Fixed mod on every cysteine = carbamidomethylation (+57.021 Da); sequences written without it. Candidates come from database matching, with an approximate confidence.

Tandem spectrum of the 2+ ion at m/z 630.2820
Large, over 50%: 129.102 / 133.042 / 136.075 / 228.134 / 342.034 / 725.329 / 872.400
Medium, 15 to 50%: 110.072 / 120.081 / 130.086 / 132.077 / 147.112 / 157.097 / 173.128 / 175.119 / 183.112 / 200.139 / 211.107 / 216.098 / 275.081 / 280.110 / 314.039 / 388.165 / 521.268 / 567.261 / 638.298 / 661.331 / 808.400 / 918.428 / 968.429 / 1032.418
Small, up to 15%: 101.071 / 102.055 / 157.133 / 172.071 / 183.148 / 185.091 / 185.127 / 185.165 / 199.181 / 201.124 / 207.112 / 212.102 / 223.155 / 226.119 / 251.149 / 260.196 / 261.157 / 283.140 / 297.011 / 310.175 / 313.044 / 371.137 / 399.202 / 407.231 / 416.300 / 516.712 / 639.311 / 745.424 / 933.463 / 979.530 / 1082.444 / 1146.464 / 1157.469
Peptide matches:
1. LNCFSACM(+15.99)LK (99%)
Modified residues: oxidation on M8 | Calculated mass: 1258.5508 Da | Precursor error: -1.1 ppm | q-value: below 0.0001
Peak assignments:
* 120.081 = Imm-F
* 129.102 = y1-H2O+
* 130.086 = y1-NH3+
* 133.042 = Imm-C(cam)
* 147.112 = y1+
* 200.139 = a2+
* 211.107 = b2-NH3+
* 228.134 = b2+
* 260.196 = y2+
* 371.137 = b3-NH3+
* 388.165 = b3+
* 407.231 = y3+
* 516.712 = y8++
* 567.261 = y4+
* 638.298 = y5+
* 661.331 = y6-CH4SO+
* 725.329 = y6+
* 808.400 = y7-CH4SO+
* 872.400 = y7+
* 968.429 = y8-CH4SO+
* 1032.418 = y8+
* 1146.464 = y9+

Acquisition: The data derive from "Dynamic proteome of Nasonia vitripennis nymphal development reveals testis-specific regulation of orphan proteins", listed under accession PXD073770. Organism(s): Nasonia vitripennis. For digestion, trypsin was used. Mass spectrometer: Q Exactive HF.